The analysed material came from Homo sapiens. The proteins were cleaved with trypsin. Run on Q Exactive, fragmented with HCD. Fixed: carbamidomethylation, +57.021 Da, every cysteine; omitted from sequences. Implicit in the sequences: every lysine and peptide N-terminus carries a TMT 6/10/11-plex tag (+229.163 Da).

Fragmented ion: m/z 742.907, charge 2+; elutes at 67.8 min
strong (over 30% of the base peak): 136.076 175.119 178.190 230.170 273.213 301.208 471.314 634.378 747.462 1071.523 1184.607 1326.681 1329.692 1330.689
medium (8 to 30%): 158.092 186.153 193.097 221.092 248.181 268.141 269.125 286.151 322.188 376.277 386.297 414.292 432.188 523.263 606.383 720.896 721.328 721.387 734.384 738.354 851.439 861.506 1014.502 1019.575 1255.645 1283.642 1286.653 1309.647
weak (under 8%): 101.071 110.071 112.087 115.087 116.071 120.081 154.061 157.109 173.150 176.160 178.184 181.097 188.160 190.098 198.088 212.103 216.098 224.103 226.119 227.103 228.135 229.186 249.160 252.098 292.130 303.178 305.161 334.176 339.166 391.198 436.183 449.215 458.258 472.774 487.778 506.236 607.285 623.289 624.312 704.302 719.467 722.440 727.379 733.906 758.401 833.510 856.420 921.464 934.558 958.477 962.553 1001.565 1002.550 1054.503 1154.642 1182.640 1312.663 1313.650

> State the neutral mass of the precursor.
The m/z less the proton mass (1.00728), all multiplied by 2, is 1483.799 Da.

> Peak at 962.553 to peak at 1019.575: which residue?
The interval measures 57.022 and matches glycine (G), residue mass 57.021.

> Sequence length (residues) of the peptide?
It has 11 residues.

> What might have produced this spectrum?
AIGYLNTGYQR
Probability: 99%

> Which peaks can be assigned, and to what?
- 230.170: tag ion
- 301.208: b1
- 175.119: y1
- 634.378: b4
- 1071.523: y9
- 136.076: immonium Y
- 1184.607: y10
- 273.213: a1
- 471.314: b3
- 747.462: b5
- 861.506: b6
- 414.292: b2
- 1019.575: b8
- 286.151: y2-NH3
- 606.383: a4
- 158.092: y1-NH3
- 386.297: a2
- 1014.502: y8
- 523.263: y4
- 738.354: y6
- 721.328: y6-NH3
- 851.439: y7
- 221.092: internal-GY
- 193.097: internal-GY-CO
- 1154.642: a9
- 292.130: internal-YQ
- 624.312: y5
- 334.176: internal-IGY
- 198.088: internal-NT-H2O
- 303.178: y2
- 449.215: y3-NH3
- 216.098: internal-NT
- 112.087: immonium R-NH3
- 962.553: b7
- 506.236: y4-NH3
- 1182.640: b9
- 1001.565: b8-H2O
- 436.183: internal-NTGY
- 101.071: immonium Q
- 833.510: a6
- 607.285: y5-NH3
- 228.135: internal-LN
- 934.558: a7
- 157.109: y1-H2O
- 1002.550: b8-NH3
- 1054.503: y9-NH3
- 391.198: internal-YLN
- 719.467: a5
- 733.906: parent-H2O^2+

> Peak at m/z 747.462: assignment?
m/z 747.462 is assigned as b5, that is, the first 5 residues (AIGYL), charge 1+.